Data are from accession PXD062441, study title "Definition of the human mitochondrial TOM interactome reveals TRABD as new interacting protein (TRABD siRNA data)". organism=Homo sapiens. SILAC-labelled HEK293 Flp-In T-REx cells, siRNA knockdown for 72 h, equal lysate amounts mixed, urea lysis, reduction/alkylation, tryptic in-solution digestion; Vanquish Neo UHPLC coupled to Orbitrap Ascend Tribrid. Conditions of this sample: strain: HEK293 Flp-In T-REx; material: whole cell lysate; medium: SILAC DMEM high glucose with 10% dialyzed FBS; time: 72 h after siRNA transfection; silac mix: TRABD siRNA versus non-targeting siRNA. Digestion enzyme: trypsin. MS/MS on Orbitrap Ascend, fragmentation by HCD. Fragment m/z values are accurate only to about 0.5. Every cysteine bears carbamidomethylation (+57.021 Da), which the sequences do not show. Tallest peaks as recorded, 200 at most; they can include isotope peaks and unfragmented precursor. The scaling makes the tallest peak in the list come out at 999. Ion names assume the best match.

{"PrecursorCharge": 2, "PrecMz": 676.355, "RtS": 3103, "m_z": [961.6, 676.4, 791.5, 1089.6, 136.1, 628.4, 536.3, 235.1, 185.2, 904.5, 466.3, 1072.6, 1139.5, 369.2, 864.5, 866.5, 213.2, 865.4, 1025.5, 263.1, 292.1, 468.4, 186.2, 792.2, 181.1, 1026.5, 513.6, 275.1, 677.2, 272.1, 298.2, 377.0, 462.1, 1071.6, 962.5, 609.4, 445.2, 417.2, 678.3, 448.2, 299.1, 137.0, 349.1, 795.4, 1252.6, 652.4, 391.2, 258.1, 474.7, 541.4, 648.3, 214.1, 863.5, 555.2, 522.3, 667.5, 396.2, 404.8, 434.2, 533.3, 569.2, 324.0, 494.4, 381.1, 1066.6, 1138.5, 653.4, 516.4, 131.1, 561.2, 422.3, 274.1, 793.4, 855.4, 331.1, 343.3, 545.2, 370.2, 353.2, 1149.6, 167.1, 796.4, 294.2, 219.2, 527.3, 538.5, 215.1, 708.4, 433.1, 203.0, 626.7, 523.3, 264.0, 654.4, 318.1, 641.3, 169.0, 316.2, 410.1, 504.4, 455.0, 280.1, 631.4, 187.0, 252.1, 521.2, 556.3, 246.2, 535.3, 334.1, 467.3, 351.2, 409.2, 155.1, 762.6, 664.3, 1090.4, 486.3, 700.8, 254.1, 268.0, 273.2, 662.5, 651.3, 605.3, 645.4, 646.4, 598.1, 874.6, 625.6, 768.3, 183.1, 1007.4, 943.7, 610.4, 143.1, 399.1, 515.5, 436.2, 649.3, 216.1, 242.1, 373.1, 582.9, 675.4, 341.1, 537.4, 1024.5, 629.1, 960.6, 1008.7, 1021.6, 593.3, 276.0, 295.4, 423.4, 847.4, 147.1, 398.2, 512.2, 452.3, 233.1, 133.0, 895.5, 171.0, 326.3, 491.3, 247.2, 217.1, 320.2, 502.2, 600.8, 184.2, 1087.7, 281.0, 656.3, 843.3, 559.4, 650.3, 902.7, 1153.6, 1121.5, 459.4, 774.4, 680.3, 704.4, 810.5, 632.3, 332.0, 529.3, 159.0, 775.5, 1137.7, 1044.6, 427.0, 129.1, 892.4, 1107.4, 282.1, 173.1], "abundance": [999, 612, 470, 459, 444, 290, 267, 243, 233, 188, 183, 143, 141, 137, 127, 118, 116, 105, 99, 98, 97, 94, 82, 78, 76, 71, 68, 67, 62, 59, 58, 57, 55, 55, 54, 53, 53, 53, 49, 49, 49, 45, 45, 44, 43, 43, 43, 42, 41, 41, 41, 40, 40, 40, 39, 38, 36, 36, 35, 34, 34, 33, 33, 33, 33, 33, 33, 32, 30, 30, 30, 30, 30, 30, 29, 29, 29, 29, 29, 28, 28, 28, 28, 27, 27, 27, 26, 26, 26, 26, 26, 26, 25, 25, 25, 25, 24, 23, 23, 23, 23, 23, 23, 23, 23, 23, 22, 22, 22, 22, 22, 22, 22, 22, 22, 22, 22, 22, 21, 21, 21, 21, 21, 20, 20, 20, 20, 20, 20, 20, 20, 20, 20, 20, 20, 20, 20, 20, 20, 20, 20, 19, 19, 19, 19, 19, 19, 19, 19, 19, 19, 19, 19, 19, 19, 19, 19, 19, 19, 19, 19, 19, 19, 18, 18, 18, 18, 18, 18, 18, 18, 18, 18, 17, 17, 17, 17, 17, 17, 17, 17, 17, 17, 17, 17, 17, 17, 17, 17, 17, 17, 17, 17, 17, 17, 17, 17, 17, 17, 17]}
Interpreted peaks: 136.1 [Y immonium]; 167.1 [y1-H2O]; 185.2 [y1]; 235.1 [a2]; 263.1 [b2]; 298.2 [y2]; 369.2 [y3]; 370.2 [y3 M+1]; 391.2 [b3]; 448.2 [b4]; 468.4 [y4]; 628.4 [y5]; 791.5 [y6]; 866.5 [b7-H2O]; 904.5 [y7]; 961.6 [y8]; 962.5 [y8 M+1]; 1072.6 [y9-NH3]; 1089.6 [y9]; 1090.4 [y9 M+1]; 1139.5 [a10]; 1149.6 [b10-H2O]; 1252.6 [y10]
Potential peptides:
1) VYQGLYCVAIR[Label:13C(6)15N(4)] (confidence 99%)
Elemental formula: C55[13C]6H96N12[15N]4O16S
Backbone bonds with an ion: 10 of 10
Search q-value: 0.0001
From protein: 26S proteasome non-ATPase regulatory subunit 6 (PSMD6, Q15008)
Residues: 182-192